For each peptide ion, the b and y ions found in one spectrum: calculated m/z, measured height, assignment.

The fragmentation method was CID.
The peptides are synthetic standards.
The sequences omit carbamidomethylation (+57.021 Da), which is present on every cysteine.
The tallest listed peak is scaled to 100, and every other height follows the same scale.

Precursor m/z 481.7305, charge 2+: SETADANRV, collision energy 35
217.082	62	b2
274.187	12	y2
318.130	19	b3
373.693	35	y7++
388.230	23	y3
389.167	19	b4
423.191	81	b8++
459.267	35	y4
504.194	12	b5
574.294	54	y5
575.231	23	b6
645.331	42	y6
746.379	100	y7

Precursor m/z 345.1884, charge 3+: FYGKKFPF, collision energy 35
166.086	9	y1
263.139	2	y2
311.139	5	b2
333.702	1	y5++
362.213	33	y6++
386.213	1	b6++
410.207	1	y3
434.739	10	b7++
443.745	100	y7++

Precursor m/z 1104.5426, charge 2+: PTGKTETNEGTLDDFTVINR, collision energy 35
384.224	10	b4
402.246	16	y3
485.272	4	b5
501.314	10	y4
597.312	2	y10++
602.362	15	y5
614.314	11	b6
615.304	2	b12++
715.362	11	b7
747.365	1	y13++
749.430	88	y6
797.889	2	y14++
803.865	1	b15++
829.405	19	b8
854.389	2	b16++
862.410	1	y15++
864.457	94	y7
903.923	4	b17++
912.934	3	y16++
958.448	38	b9
960.465	4	b18++
976.982	16	y17++
979.484	48	y8
1005.492	50	y18++
1015.469	10	b10
1017.487	2	b19++
1056.016	19	y19++
1092.568	30	y9
1116.517	4	b11
1193.616	19	y10
1229.601	17	b12
1250.638	100	y11
1344.628	51	b13
1379.680	34	y12
1459.655	47	b14
1493.723	33	y13
1594.771	46	y14
1606.723	10	b15
1707.771	7	b16
1723.813	19	y15
1806.839	23	b17
1824.861	36	y16
1919.923	10	b18

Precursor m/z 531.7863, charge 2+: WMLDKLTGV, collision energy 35
175.108	9	y2
276.155	10	y3
316.684	3	y6++
318.127	30	b2
389.239	2	y4
431.211	14	b3
444.736	1	b7++
473.247	13	b8++
517.334	5	y5
546.238	2	b4
632.361	19	y6
674.333	1	b5
745.445	100	y7
787.417	7	b6
876.486	6	y8
888.465	10	b7
945.486	5	b8

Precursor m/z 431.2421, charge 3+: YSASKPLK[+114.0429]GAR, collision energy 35
251.103	12	b2
303.178	3	y3
378.230	3	y6++
442.277	2	y7++
485.793	17	y8++
495.274	1	b8++
521.312	100	y9++
564.828	28	y10++
755.452	3	y6

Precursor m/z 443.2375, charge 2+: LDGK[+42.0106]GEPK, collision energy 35
147.113	3	y1
228.626	3	b4++
229.118	30	b2
244.166	61	y2
286.140	4	b3
329.182	9	y6++
373.208	4	y3
386.695	3	y7++
430.230	48	y4
456.245	9	b4
513.267	2	b5
600.335	6	y5
642.309	24	b6
657.357	100	y6
739.362	2	b7
772.384	34	y7

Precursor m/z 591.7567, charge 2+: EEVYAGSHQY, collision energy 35
182.081	4	y1
259.092	16	b2
310.140	8	y2
358.161	14	b3
413.180	8	y7++
447.199	41	y3
462.714	18	y8++
501.220	8	b9++
521.224	6	b4
527.235	2	y9++
534.231	24	y4
649.283	2	b6
662.289	100	y6
825.353	71	y7
873.374	4	b8
924.421	22	y8
1001.432	2	b9